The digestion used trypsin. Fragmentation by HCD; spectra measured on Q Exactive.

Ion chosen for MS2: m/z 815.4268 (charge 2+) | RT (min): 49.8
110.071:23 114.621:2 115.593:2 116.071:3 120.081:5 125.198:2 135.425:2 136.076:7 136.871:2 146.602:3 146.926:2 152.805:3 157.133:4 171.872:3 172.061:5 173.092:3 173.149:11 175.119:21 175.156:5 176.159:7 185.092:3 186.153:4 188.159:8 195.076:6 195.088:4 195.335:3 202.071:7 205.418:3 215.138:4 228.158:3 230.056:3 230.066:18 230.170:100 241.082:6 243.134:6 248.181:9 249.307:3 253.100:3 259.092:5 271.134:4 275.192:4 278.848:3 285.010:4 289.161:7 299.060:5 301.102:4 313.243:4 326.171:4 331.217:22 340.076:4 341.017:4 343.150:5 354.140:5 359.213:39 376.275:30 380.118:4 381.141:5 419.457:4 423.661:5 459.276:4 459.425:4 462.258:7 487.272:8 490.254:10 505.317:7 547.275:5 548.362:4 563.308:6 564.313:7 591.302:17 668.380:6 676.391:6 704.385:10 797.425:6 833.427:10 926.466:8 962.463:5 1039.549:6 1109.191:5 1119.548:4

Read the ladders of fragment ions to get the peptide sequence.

Precursor neutral mass is 1628.839 Da (m/z 815.4268, charge state 2+).

y series from the C-terminal end, starting value H2O + H+ (19.018):
y1 376.275: +357.257 = K(+229.16)
y2 505.317: +129.042 = E
y3 668.380: +163.063 = Y
y4 797.425: +129.045 = E
y5 926.466: +129.041 = E
y6 1039.549: +113.083 = L/I
Remainder from the last y ion to MH+: 590.30 = a stretch that the mass alone does not identify

The b-ion series, read from the N-terminus, with a start of 1.007 (one proton):
b1 359.213: +358.206 = E with the terminal +229.16
b2 490.254: +131.041 = M
b3 591.302: +101.048 = T
b4 704.385: +113.083 = L/I
b5 833.427: +129.042 = E
b6 962.463: +129.036 = E
The last b ion falls 649.37 short of MH+ minus water, which corresponds to a stretch that the mass alone does not identify

The peptide [TMT6plex]-EMTLEEYEK[TMT6plex] is the match, with a theoretical mass of 1628.837 Da. Note that the steps do not separate L from I.

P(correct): 99%
Fragment matches:
  136.076 Imm-Y
  230.170 intact tag
  331.217 a1
  359.213 b1
  376.275 y1
  462.258 a2
  490.254 b2
  505.317 y2
  563.308 a3
  591.302 b3
  668.380 y3
  676.391 a4
  704.385 b4
  797.425 y4
  833.427 b5
  926.466 y5
  962.463 b6
  1039.549 y6